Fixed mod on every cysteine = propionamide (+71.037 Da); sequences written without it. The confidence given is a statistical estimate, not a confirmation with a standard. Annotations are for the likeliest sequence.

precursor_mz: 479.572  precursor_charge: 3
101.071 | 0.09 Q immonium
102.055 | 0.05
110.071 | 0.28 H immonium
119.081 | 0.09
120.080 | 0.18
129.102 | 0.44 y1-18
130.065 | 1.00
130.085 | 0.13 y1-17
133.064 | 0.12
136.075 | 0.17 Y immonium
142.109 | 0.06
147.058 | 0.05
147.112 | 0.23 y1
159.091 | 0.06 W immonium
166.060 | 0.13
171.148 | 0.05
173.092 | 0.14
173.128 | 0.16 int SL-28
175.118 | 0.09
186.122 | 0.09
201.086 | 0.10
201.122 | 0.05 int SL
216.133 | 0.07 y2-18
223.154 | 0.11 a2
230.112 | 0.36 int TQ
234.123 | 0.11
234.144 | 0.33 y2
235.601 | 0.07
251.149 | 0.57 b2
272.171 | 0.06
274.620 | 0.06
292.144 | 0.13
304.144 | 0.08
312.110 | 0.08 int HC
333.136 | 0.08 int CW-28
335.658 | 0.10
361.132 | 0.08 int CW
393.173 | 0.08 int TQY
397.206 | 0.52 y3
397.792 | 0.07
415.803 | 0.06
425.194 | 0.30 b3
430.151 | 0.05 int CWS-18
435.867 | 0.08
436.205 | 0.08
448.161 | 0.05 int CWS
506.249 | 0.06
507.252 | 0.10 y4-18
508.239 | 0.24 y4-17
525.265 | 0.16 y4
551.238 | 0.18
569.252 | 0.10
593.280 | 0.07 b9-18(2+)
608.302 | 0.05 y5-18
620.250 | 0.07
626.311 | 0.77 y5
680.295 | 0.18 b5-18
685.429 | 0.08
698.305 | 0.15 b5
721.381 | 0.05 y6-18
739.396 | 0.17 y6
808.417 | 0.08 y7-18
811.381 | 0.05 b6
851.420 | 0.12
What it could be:
- LHCWSLTQYSK - 0.99
Modifications: only the fixed ones | Elemental formula: C65H97N17O18S | Intensity explained: 63% | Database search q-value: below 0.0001 | Protein's organism: Homo sapiens

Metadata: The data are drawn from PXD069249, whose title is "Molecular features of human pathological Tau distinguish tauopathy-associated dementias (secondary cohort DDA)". Taxonomy: Homo sapiens. Recorded for this sample: material: brain tissue, Brodmann area 39; extract: sarkosyl-insoluble fraction; clinical group: Pick's disease. Digestion protease: trypsin. Run on Q Exactive HF, fragmented with HCD.